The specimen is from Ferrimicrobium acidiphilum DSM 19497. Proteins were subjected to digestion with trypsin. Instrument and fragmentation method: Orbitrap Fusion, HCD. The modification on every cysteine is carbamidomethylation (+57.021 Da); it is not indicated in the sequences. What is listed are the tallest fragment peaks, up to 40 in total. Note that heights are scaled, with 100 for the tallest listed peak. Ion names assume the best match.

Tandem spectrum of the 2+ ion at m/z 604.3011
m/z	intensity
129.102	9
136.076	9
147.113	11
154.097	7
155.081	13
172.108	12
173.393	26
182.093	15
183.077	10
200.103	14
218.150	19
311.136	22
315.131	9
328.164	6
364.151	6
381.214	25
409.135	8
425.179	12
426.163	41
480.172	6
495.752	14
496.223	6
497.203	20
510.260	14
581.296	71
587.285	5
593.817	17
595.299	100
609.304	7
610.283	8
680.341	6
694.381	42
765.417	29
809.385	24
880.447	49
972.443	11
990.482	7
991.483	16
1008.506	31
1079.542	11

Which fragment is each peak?
147.113 y1, 218.150 y2, 381.214 y3, 510.260 y4, 581.296 y5, 694.381 y6, 765.417 y7, 880.447 y8, 1008.506 y9, 1079.542 y10, 200.103 b2, 328.164 b3, 129.102 y1-H2O, 990.482 y9-H2O, 991.483 y9-NH3, 495.752 y9-H2O++, 182.093 b2-H2O, 183.077 b2-NH3, 311.136 b3-NH3, 425.179 b4-H2O, 426.163 b4-NH3, 496.223 b5-H2O, 497.203 b5-NH3, 609.304 b6-H2O, 610.283 b6-NH3, 680.341 b7-H2O, 809.385 b8-H2O, 972.443 b9-H2O, 172.108 a2, 595.299 p-H2O++, 315.131 int AQD, 364.151 int AQ(+0.98)Y, 136.076 immonium Y

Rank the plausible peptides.
QAQDAIAQ(+0.98)YAK
Certainty: 99%
Other contenders: none

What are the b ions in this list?
b2 and b3.

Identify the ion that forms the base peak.
m/z 595.299 = p-H2O++; the whole peptide after loss of water.

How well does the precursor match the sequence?
The calculated m/z is 604.3013, so the error is -0.3 ppm.

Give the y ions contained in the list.
y1, y2, y3, y4, y5, y6, y7, y8, y9 and y10.